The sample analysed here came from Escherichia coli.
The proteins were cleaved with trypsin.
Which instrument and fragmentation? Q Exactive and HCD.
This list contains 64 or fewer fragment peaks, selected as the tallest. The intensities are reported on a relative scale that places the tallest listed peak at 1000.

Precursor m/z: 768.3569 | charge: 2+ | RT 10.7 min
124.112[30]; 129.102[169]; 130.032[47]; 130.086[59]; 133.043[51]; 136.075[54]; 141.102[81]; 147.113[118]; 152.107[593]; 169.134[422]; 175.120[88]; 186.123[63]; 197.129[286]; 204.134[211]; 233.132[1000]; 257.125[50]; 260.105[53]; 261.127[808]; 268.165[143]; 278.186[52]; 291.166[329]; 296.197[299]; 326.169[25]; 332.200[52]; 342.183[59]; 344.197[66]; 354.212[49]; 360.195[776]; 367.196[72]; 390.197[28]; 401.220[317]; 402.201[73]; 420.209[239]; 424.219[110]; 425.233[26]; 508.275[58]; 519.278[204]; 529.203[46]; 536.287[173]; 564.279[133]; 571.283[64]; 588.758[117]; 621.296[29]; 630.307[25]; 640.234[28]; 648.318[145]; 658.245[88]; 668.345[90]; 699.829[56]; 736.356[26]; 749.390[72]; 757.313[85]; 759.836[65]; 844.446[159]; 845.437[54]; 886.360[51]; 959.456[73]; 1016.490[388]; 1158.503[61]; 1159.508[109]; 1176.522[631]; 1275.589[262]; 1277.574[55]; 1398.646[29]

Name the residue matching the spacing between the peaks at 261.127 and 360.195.
The spacing of 99.068 matches valine (V), whose residue mass is 99.068.

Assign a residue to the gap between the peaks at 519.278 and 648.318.
The difference is 129.040, which corresponds to glutamate (E), residue mass 129.043.

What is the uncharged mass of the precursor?
1534.699 Da, the result of (m/z minus 1.00728) times 2.

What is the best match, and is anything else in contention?
M[Oxidation]LVC[Carbamidomethyl]GDK[Crotonyl]EVESGK (90%)

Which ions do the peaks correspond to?
y1-H2O at 129.102, y1-NH3 at 130.086, imm. C(cam) at 133.043, y1 at 147.113, y2-H2O at 186.123, b2-CH4SO at 197.129, y2 at 204.134, a2 at 233.132, internal VC[Carbamidomethyl] at 260.105, b2 at 261.127, y3 at 291.166, b3-CH4SO at 296.197, internal K[Crotonyl]E at 326.169, a3 at 332.200, b3-H2O at 342.183, b3 at 360.195, y4-H2O at 402.201, y4 at 420.209, y5 at 519.278, y10 2+ at 588.758, y6-H2O at 630.307, y6 at 648.318, parent-CH4SO 2+ at 736.356, y7 at 844.446, y9 at 1016.490, y10-H2O at 1158.503, y10 at 1176.522, y11 at 1275.589

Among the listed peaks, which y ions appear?
y1, y2, y3, y4, y5, y6, y7, y9, y10 and y11.

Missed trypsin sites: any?
Missed cleavages: none.

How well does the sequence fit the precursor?
The m/z calculates to 768.3576, so the error is -1.0 ppm.